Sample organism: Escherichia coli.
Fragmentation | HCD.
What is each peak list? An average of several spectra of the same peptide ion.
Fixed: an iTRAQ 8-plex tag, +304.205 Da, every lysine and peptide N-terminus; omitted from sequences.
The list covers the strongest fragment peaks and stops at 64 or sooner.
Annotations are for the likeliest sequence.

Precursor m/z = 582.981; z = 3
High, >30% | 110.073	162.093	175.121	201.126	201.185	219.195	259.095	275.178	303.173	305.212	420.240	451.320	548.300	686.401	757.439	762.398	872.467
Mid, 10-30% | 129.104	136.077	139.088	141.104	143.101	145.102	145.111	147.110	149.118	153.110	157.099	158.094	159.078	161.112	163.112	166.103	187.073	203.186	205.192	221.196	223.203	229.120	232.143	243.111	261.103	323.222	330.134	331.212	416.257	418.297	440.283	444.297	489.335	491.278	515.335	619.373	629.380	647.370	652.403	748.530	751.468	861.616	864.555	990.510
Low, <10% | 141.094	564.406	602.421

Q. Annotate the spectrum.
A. 175.121 = y1, 232.143 = y2, 331.212 = y3, 444.297 = y4, 515.335 = y5, 629.380 = y6, 686.401 = y7, 757.439 = y8, 872.467 = y9, 420.240 = b1, 491.278 = b2, 548.300 = b3, 647.370 = b4, 762.398 = b5, 990.510 = b7, 158.094 = y1-NH3, 619.373 = a4, 243.111 = internal-AGN, 305.212 = whole tag

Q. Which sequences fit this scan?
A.
  DAGVDIDAGNALVGR | high

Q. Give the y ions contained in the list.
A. y1, y2, y3, y4, y5, y6, y7, y8 and y9.

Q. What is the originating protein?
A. Phosphoribosylformylglycinamidine cyclo-ligase (purM, P08178), residues 11 to 25.

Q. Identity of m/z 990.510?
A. The ion b7 gives the peak at m/z 990.510; it corresponds to the first 7 residues (DAGVDID), charge 1+.

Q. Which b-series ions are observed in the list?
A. b1, b2, b3, b4, b5 and b7.